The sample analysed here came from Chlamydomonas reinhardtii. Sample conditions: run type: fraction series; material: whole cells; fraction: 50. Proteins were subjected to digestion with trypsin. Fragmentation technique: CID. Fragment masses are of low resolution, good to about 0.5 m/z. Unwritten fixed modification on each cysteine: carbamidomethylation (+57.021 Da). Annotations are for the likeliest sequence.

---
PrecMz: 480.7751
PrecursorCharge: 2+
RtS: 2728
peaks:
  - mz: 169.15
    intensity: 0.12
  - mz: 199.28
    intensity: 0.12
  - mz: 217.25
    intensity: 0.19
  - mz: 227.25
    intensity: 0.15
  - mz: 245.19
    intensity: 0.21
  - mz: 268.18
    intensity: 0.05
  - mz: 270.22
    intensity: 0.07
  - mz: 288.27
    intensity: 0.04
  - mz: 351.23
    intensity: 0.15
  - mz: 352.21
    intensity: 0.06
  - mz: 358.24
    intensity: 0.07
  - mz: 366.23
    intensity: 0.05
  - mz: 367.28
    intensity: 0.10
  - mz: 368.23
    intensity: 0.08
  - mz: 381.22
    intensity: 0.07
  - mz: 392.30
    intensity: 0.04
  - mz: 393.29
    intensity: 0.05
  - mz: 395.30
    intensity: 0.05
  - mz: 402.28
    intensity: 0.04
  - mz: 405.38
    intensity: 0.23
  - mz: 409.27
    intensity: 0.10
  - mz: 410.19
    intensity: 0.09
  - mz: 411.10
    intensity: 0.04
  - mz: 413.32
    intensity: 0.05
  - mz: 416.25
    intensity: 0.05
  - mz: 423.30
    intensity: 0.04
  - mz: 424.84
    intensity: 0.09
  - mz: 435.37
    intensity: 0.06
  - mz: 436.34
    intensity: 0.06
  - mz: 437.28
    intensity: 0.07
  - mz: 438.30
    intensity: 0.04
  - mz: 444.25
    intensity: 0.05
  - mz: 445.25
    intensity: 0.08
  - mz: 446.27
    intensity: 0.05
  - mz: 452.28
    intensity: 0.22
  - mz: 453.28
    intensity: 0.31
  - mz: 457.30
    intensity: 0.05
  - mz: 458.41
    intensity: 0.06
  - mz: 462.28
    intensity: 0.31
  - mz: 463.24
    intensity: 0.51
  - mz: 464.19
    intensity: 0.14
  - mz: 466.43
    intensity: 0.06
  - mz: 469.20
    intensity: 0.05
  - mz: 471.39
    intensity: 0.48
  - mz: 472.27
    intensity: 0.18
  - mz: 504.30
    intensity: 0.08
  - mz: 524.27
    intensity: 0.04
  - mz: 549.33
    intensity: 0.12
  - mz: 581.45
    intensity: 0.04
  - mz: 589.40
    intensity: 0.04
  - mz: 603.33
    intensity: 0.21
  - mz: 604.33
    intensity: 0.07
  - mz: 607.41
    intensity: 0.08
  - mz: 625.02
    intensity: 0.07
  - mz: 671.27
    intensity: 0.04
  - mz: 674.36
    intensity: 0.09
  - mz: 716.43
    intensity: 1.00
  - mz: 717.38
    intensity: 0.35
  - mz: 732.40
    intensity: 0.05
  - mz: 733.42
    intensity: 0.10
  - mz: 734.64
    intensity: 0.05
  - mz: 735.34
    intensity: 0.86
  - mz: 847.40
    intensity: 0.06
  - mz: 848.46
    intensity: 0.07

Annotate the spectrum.
504.30 (y4); 603.33 (y5); 716.43 (y6); 847.40 (y7); 245.19 (b2); 358.24 (b3); 457.30 (b4); 227.25 (b2-H2O); 217.25 (a2); 471.39 (precursor-H2O++); 604.33 (y5 iso1); 717.38 (y6 iso1)

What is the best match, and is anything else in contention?
LMLVDEIK
How sure: 98%